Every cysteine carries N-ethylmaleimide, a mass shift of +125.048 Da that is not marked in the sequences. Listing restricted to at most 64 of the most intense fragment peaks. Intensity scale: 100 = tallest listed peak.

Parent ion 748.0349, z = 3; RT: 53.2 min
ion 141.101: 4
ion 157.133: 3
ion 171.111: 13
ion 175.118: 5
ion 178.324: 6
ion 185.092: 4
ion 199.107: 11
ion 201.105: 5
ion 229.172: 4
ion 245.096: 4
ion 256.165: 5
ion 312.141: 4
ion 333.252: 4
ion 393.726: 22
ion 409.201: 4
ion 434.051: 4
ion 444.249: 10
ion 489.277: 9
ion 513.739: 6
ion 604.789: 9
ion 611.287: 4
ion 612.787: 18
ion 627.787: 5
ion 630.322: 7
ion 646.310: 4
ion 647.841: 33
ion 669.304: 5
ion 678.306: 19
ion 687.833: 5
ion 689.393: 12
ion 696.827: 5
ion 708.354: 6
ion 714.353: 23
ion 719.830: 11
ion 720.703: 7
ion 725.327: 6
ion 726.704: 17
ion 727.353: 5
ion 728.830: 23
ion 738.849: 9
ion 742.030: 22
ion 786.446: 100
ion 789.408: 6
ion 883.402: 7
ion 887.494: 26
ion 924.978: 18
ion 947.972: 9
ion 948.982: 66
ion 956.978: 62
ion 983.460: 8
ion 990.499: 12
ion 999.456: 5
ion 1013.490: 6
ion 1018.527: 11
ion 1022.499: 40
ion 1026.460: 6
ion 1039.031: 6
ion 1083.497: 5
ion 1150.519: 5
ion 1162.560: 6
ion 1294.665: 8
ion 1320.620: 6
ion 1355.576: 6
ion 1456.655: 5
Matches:
1) TPMPSRPESPGAM[Oxidation]TPSINSLR	fair, 75%
2) TPM[Oxidation]PSRPESPGAMTPSINSLR	speculative, 15%
Identified fragments under the best match: a2 171.11, y1 175.12, internal-PS 185.09, b2 199.11, b3-H2O 312.14, y7++ 393.73, y8++ 444.25, y4 489.28, b12++ 604.79, y12++ 630.32, b13-H2O++ 669.30, b13++ 678.31, y6 689.39, y20+++ 714.35, b14-H2O++ 719.83, parent-CH4SO+++ 726.70, b14++ 728.83, parent-H2O+++ 742.03, y7 786.45, y8 887.49, y18-CH4SO++ 924.98, y18-H2O++ 947.97, y18++ 956.98, b9 983.46, y19-CH4SO++ 990.50, y19-H2O++ 1013.49, y19++ 1022.50, b14 1456.66

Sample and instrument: The study covers Yarrowia lipolytica and Rhodotorula toruloides. Experimental condition: strain: IFO0880; material: cells; method: label-free data-dependent acquisition, Orbitrap Fusion Lumos. The proteins had been digested by trypsin. Fragmentation | HCD.